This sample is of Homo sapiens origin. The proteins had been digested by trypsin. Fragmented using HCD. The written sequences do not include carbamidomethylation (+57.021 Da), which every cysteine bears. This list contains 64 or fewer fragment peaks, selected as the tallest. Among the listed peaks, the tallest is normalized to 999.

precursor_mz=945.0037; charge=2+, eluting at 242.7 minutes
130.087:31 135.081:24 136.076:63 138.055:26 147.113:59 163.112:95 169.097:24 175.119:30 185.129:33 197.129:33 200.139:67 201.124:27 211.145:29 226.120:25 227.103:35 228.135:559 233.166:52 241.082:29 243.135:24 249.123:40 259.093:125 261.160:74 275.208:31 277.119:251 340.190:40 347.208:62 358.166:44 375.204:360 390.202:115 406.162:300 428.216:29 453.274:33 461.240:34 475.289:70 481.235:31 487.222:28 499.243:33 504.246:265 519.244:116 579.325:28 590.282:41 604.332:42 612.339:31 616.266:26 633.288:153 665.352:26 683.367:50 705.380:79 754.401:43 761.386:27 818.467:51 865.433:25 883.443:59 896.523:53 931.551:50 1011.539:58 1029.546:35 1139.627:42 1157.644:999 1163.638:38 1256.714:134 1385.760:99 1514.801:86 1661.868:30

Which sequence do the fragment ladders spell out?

The 2+ precursor at m/z 945.0037 corresponds to a neutral mass of 1887.993 Da.

y ions: C-terminus first, starting mass water plus a proton (19.018):
y1 147.113: +128.095 = K
y2 275.208: +128.095 = K
y4 475.289: +200.081 = possibly A + E
y5 604.332: +129.043 = E
y6 705.380: +101.048 = T
y7 818.467: +113.087 = L/I
y8 931.551: +113.084 = L/I
y10 1157.644: +226.093 = possibly E + P
y11 1256.714: +99.070 = V
y12 1385.760: +129.046 = E
y13 1514.801: +129.041 = E
y14 1661.868: +147.067 = F
End of the y ladder to MH+: 227.13 = possibly A + R, or L/I + N, or Q + V

b fragments, read from the N-terminus, starting with one proton (1.007):
b2 228.135: +227.128 = possibly A + R, or L/I + N, or Q + V
b3 375.204: +147.069 = F
b4 504.246: +129.042 = E
b5 633.288: +129.042 = E

So far the sequence reads <gap 227.128>FEEV<gap 226.093>LLTE<gap 200.081>KK, with masses in place of the unread parts. Read L as L or I.

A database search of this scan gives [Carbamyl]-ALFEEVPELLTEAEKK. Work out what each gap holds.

The gap of 227.128 is [Carbamyl]-AL, calculated 227.127.
The gap of 226.093 is PE, calculated 226.095.
The gap of 200.081 is AE, calculated 200.080.
Whole peptide: calculated 1887.983 Da, measured 1887.993.

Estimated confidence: very strong
Assignments:
* 130.087 = y1-NH3
* 147.113 = y1
* 197.129 = int. VP
* 200.139 = a2
* 227.103 = int. PE
* 228.135 = b2
* 233.166 = int. LF-CO
* 241.082 = int. EE-H2O
* 243.135 = int. EL
* 249.123 = int. FE-CO
* 259.093 = int. EE
* 261.160 = int. LF
* 275.208 = y2
* 277.119 = int. FE
* 340.190 = int. PEL
* 347.208 = a3
* 375.204 = b3
* 390.202 = int. LFE
* 406.162 = int. FEE
* 453.274 = int. PELL
* 475.289 = y4
* 504.246 = b4
* 519.244 = int. LFEE
* 579.325 = y10²⁺
* 604.332 = y5
* 633.288 = b5
* 683.367 = int. PELLTE
* 705.380 = y6
* 818.467 = y7
* 931.551 = y8
* 1139.627 = y10-H2O
* 1157.644 = y10
* 1256.714 = y11
* 1385.760 = y12
* 1514.801 = y13
* 1661.868 = y14